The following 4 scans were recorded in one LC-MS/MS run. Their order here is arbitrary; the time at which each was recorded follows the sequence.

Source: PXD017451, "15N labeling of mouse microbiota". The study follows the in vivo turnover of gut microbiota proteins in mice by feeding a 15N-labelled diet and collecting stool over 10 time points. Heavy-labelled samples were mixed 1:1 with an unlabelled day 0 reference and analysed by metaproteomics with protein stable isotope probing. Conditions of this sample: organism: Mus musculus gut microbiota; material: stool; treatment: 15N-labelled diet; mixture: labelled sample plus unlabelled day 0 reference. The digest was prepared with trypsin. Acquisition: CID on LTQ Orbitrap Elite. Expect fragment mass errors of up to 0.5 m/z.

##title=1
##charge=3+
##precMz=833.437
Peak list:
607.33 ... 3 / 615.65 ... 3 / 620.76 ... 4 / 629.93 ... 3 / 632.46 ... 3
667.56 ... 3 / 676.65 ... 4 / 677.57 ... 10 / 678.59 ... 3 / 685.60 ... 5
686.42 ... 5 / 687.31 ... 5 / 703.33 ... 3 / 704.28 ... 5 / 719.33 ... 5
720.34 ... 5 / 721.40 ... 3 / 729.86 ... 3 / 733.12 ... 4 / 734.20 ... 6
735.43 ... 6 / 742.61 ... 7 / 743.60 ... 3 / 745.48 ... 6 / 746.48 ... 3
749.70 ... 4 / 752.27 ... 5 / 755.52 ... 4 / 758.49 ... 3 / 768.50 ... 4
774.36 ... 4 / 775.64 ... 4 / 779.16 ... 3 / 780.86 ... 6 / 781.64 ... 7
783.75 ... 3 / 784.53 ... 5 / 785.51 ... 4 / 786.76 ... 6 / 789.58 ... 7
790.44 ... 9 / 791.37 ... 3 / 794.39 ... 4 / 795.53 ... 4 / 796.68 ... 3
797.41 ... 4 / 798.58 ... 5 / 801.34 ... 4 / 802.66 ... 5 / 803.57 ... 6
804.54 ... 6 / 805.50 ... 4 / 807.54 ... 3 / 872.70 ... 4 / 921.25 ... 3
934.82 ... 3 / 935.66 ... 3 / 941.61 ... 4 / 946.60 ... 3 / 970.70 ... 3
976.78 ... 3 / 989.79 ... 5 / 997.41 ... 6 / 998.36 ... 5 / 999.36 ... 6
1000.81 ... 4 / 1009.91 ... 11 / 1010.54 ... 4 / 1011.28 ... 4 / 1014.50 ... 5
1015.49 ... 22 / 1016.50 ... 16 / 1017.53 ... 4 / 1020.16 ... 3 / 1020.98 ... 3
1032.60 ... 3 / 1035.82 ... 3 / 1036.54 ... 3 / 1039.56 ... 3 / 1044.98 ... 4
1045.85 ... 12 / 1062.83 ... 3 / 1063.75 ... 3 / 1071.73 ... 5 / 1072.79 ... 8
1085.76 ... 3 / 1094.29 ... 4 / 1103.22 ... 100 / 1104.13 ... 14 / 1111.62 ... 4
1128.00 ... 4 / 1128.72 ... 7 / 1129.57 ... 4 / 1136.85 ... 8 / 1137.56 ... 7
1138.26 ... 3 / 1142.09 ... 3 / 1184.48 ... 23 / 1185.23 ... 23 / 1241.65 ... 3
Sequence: ILEFNSKPNTLLLPNHADADYL
Chance of being right: 0.99
Fragment assignments: 1009.91 = b18++, 1015.49 = y9, 1016.50 = y9 isotope, 1128.72 = y10, 1129.57 = y10 isotope, 1136.85 = y20++, 1184.48 = b21++ or y21-H2O++
RT: 73.3 min

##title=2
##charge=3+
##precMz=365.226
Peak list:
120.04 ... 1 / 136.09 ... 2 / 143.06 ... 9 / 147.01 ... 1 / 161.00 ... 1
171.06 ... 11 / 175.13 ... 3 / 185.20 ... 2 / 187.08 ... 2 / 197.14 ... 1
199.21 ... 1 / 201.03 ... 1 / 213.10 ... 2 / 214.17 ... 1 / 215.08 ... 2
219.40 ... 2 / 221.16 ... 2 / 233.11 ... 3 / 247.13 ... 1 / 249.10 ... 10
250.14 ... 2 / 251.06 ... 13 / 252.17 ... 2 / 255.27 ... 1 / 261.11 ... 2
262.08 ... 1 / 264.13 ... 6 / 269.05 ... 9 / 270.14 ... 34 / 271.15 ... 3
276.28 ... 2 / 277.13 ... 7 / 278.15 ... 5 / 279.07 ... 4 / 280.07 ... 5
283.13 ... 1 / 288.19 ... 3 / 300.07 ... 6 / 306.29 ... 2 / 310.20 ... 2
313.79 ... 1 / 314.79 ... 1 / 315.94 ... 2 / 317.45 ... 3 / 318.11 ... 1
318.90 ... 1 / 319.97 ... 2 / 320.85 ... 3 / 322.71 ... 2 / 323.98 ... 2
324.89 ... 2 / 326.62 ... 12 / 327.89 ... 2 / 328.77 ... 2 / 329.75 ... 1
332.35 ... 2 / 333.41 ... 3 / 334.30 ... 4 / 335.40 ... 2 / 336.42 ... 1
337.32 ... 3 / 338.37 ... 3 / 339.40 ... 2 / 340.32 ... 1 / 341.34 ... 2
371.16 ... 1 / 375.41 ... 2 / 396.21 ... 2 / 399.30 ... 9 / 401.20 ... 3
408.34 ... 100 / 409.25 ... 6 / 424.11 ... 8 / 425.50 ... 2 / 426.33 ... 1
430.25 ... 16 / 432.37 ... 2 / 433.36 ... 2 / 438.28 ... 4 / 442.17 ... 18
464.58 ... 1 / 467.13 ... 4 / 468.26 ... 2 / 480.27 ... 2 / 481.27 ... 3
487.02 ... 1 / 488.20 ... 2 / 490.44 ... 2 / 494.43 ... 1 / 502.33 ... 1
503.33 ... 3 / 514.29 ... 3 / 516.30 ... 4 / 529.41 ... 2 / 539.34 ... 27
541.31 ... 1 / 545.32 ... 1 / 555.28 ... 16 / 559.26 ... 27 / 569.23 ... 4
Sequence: KDPTIPPVVK
Chance of being right: 0.90
Fragment assignments: 171.06 = b3++, 269.05 = b5-H2O++, 270.14 = y5++, 326.62 = b6++ or y6++, 442.17 = y4 or b4, 539.34 = y5, 555.28 = b5
RT: 21.9 min

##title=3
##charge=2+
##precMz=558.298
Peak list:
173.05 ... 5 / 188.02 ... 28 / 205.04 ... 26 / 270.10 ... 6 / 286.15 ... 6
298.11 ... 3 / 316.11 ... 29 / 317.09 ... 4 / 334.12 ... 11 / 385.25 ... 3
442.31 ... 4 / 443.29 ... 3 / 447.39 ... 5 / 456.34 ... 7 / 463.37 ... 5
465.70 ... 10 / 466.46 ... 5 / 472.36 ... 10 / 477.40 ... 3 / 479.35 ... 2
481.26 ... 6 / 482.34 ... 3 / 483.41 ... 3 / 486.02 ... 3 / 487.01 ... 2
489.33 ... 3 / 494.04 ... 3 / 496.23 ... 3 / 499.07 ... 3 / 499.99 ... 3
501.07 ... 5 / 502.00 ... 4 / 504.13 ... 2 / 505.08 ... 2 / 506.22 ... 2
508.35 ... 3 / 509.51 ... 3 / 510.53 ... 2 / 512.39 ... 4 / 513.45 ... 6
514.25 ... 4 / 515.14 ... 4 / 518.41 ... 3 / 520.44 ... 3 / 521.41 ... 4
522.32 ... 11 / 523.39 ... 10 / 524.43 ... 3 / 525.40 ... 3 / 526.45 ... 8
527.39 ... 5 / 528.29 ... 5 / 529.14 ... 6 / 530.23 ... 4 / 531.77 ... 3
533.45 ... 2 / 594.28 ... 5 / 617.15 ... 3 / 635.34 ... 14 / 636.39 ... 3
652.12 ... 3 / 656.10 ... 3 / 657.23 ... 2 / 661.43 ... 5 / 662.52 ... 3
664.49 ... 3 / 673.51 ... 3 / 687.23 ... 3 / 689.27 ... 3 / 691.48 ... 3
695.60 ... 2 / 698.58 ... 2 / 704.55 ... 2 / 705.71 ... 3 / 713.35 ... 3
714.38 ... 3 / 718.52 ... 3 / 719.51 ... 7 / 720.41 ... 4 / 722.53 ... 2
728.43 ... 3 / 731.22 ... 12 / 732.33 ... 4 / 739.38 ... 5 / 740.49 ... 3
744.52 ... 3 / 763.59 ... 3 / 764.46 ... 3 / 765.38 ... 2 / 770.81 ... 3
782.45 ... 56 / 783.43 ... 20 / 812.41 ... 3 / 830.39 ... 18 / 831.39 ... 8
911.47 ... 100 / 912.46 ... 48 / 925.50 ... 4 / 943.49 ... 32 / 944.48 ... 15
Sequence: TAIVHLFEW
Chance of being right: 0.99
Fragment assignments: 173.05 = b2, 188.02 = y1-NH3, 205.04 = y1, 286.15 = b3, 316.11 = y2-H2O, 334.12 = y2, 385.25 = b4, 472.36 = y7++, 481.26 = y3, 522.32 = b5, 594.28 = y4, 635.34 = b6, 636.39 = b6 isotope, 713.35 = y5-H2O, 731.22 = y5, 732.33 = y5 isotope, 764.46 = b7-H2O, 782.45 = b7, 783.43 = b7 isotope, 812.41 = y6-H2O, 830.39 = y6, 831.39 = y6 isotope, 911.47 = b8, 912.46 = b8 isotope, 925.50 = y7-H2O, 943.49 = y7, 944.48 = y7 isotope
RT: 79.2 min

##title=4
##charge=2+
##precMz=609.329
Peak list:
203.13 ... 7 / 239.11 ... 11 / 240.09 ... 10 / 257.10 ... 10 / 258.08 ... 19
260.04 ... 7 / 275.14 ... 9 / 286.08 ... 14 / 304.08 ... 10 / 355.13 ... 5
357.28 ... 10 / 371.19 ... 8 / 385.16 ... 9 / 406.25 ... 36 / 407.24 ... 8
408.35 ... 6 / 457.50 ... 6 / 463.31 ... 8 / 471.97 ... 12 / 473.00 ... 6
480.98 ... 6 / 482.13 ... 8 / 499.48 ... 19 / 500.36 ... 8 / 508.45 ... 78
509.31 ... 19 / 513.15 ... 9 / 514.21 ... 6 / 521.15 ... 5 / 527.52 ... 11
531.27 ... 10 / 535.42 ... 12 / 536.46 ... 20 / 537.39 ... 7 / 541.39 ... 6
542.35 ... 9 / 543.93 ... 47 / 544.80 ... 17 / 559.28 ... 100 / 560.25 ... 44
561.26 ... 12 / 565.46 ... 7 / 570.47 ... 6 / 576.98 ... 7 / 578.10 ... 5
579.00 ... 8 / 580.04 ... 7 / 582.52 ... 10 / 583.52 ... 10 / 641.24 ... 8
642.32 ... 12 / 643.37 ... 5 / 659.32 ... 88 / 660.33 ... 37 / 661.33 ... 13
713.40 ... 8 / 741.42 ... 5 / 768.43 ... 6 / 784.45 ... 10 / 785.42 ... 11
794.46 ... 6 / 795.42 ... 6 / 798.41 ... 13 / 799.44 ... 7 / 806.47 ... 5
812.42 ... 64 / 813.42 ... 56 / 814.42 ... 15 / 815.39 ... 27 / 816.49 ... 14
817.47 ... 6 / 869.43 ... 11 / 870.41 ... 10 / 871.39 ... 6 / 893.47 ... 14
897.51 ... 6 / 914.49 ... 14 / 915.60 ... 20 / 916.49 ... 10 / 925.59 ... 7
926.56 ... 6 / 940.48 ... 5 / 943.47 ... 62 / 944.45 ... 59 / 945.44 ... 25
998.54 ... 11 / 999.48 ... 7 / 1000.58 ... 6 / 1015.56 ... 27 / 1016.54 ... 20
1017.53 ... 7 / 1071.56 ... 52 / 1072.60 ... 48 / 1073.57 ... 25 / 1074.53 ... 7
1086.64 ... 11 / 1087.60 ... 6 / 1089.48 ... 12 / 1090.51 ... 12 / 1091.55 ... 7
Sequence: MATVRPGVMQK
Chance of being right: 0.99
Fragment assignments: 203.13 = b2, 257.10 = y2-H2O, 258.08 = y2-NH3, 275.14 = y2, 286.08 = b3-H2O, 304.08 = b3, 385.16 = b4-H2O, 406.25 = y3, 407.24 = y3 isotope, 508.45 = y9++, 531.27 = a5, 541.39 = b5-H2O, 542.35 = b5-NH3, 543.93 = y10++, 559.28 = b5, 560.25 = b5 isotope, 642.32 = y6-NH3, 643.37 = y6-NH3 isotope, 659.32 = y6, 660.33 = y6 isotope, 713.40 = b7, 784.45 = a8, 794.46 = b8-H2O, 798.41 = y7-NH3, 799.44 = y7-NH3 isotope, 812.42 = b8, 815.39 = y7, 816.49 = y7 isotope, 897.51 = y8-NH3, 914.49 = y8, 925.59 = b9-H2O, 943.47 = b9, 998.54 = y9-NH3, 999.48 = y9-NH3 isotope, 1015.56 = y9, 1016.54 = y9 isotope, 1071.56 = b10, 1086.64 = y10, 1087.60 = y10 isotope
RT: 14.6 min